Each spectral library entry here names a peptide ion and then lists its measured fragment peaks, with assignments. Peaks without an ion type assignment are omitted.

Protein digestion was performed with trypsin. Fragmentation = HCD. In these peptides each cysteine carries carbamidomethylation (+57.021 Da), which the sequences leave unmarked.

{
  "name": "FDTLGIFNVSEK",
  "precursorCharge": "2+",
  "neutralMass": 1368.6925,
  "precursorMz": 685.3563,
  "mz": [1107.5959, 1006.5588, 893.4762, 836.4509, 723.3709, 576.2999, 364.1504, 363.1893, 346.1403, 263.1036, 258.1452, 235.1085, 147.1127],
  "intensity": [19, 15, 100, 21, 48, 22, 34, 35, 36, 66, 25, 26, 46],
  "assignment": ["y10", "y9", "y8", "y7", "y6", "y5", "b3", "y3", "b3-H2O", "b2", "y2-H2O", "a2", "y1"]
}
Reliability: 0.99